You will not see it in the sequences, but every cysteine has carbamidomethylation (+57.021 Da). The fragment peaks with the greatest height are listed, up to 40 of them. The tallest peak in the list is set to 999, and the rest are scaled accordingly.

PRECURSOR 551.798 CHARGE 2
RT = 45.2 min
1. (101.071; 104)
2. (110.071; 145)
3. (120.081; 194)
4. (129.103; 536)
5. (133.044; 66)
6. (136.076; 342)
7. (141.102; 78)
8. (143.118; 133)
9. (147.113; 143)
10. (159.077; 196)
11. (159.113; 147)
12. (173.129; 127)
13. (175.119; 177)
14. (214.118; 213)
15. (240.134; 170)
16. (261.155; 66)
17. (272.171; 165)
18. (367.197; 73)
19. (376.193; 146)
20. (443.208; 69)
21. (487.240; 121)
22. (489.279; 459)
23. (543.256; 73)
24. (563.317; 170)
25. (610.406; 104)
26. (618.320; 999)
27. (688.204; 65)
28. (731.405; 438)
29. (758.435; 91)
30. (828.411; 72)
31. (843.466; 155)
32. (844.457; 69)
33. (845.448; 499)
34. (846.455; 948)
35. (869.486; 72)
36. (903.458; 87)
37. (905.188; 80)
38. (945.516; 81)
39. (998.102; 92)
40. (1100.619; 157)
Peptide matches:
- ASVNIEINSR, probability 99%
Modifications: none
Molecular formula: C45H79N15O17
Matched intensity: 38%
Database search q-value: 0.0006
Protein match: asparaginase (Dmel\CG8526, Q9VH61)
Measured neutral mass: 1101.581 Da
Marked peaks: 159.08 = b2, 175.12 = y1, 240.13 = b3-H2O, 376.19 = y3, 489.28 = y4, 618.32 = y5, 731.41 = y6, 845.45 = y7

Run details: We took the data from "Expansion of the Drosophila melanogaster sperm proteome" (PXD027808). Taxonomy: Drosophila melanogaster. The enzyme used for digestion was trypsin. Spectra from Q Exactive.